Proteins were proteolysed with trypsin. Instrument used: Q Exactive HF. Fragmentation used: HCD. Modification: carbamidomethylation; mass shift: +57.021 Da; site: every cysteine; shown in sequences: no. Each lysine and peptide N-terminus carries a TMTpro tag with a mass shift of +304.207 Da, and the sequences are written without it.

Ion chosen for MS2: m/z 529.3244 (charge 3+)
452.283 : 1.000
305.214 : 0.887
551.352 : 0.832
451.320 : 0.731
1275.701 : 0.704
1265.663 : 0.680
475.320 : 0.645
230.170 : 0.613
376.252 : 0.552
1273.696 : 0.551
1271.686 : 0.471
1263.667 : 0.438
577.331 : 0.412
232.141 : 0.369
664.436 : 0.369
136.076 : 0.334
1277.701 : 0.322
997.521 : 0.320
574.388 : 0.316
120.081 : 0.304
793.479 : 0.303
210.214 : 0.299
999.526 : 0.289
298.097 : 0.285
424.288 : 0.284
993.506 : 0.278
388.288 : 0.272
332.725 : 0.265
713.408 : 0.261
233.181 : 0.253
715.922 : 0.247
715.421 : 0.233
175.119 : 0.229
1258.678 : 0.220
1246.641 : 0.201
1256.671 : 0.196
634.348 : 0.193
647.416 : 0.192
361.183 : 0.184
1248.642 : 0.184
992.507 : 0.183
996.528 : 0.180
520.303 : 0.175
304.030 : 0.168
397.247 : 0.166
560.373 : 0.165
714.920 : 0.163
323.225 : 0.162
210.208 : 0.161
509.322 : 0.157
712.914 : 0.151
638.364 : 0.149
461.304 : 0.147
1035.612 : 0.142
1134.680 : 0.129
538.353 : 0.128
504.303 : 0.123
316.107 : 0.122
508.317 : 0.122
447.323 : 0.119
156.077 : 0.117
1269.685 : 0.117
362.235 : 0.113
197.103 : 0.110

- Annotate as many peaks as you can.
  m/z 120.081: immonium F
m/z 305.214: intact tag
m/z 332.725: y3++
m/z 397.247: y4++
m/z 424.288: a1
m/z 451.320: y1
m/z 452.283: b1
m/z 551.352: b2
m/z 647.416: y3-NH3
m/z 664.436: b3
m/z 793.479: b4
m/z 1035.612: y6
m/z 1134.680: y7

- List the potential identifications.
  FVLEEGRK
Certainty: secure
Other candidates: none close